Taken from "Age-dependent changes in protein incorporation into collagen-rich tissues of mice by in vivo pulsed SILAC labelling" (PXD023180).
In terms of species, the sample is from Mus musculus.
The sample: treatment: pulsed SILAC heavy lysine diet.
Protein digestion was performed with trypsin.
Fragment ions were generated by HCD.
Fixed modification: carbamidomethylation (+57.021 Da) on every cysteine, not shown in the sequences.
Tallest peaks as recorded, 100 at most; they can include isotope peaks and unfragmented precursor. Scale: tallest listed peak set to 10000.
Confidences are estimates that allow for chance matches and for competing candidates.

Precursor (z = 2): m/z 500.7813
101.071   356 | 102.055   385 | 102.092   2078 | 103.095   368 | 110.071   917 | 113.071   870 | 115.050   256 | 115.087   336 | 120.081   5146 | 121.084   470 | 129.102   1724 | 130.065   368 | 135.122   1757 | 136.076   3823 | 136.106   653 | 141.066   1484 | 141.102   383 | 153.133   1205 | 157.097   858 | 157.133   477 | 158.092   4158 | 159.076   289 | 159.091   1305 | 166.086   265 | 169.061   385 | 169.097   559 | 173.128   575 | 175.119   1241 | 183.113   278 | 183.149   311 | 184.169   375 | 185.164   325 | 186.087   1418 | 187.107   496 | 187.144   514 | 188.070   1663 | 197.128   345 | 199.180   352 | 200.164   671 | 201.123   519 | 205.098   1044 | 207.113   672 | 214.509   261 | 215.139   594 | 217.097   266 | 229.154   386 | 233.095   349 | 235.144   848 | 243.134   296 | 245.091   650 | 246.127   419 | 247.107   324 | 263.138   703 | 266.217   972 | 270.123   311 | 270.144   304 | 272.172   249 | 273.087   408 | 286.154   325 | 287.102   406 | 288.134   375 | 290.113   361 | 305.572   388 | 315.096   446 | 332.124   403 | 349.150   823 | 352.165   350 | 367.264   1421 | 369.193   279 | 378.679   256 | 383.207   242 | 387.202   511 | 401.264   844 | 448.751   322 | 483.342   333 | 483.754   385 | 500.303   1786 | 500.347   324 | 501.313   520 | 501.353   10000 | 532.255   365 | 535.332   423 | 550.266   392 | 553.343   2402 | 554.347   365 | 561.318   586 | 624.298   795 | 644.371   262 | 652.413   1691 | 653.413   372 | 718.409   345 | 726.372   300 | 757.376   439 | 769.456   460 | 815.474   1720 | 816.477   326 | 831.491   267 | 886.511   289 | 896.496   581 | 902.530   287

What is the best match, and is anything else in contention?
NAYVWTLK(+6)
Certainty: secure, 99%

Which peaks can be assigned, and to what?
  153.133 y1
  266.217 y2
  367.264 y3
  553.343 y4
  652.413 y5
  815.474 y6
  886.511 y7
  186.087 b2
  349.150 b3
  135.122 y1-H2O
  136.106 y1-NH3
  535.332 y4-H2O
  169.061 b2-NH3
  332.124 b3-NH3
  158.092 a2
  369.193 internal VWT-H2O
  387.202 internal VWT
  550.266 internal YVWT
  136.076 immonium Y
  159.091 immonium W
  554.347 y4 isotope
  653.413 y5 isotope
  816.477 y6 isotope

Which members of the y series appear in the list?
y1, y2, y3, y4, y5, y6 and y7.

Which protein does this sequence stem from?
Actin-related protein 2/3 complex subunit 1B (Arpc1b, Q9WV32), residues 75 to 82; the same sequence is also encoded elsewhere (other genes: 1).

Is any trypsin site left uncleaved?
No missed sites.

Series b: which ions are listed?
b2 and b3.